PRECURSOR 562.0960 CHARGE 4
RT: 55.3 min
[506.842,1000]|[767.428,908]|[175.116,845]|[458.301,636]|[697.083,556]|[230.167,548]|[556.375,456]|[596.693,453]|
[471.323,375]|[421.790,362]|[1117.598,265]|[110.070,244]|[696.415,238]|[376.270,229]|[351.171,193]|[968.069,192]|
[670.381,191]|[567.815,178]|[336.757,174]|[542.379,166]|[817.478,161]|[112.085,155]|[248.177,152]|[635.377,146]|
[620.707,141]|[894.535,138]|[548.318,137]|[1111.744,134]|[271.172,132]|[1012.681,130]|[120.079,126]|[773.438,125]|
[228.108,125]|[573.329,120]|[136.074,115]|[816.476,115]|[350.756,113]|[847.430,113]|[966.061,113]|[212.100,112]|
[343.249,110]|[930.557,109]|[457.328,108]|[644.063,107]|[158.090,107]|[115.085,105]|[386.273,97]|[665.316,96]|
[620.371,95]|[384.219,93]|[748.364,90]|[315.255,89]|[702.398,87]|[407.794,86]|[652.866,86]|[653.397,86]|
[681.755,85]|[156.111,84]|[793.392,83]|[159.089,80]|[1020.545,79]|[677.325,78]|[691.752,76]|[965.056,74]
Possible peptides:
1) (+229.16)-LK(+229.16)AAVAVPNRPPDAVLR (high, 99%)
Mods: a TMT 6/10/11-plex tag on the N-terminus and a TMT 6/10/11-plex tag on K2
Chemical formula: C96[13C]8H179N27[15N]2O25
Calculated mass: 2244.3836 Da
Precursor mass error: -12.8 ppm
Share of listed intensity explained: 66%
Cleavages seen: 14 of 16
Protein: Peroxisomal multifunctional enzyme type 2 (Hsd17b4, P51660)
Protein's organism: Mus musculus
Order not shown by the fragments: P8-R10
Labelled peaks: 175.12 (y1); 458.30 (y4); 573.33 (y5); 670.38 (y6); 767.43 (y7); 384.22 (y7(2+)); 567.82 (y10(2+)); 652.87 (y12(2+)); 702.40 (y13(2+)); 773.44 (y15(2+)); 343.25 (b1); 350.76 (b2(2+)); 386.27 (b3(2+)); 421.79 (b4(2+)); 471.32 (b5(2+)); 1012.68 (b6); 506.84 (b6(2+)); 1111.74 (b7); 556.38 (b7(2+)); 894.54 (b13(2+)); 596.69 (b13(3+)); 620.37 (b14(3+)); 653.40 (b15(3+)); 158.09 (y1-17); 271.17 (y2-17); 1020.55 (y9-17); 1117.60 (y10-17); 315.26 (a1); 212.10 (int. PN); 677.33 (int. PNRPPD); 112.09 (imm R-17); 230.17 (tag ion); 620.71 (b14(3+) isotope)

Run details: The sample derives from Mus musculus. Recorded for this sample: run type: fraction series; material: striatum; mixed conditions: vehicle + L-dopa and sitagliptin + L-dopa; fraction: fraction 07. Proteolysis: trypsin. How were the spectra acquired? On Orbitrap Exploris 240, using HCD.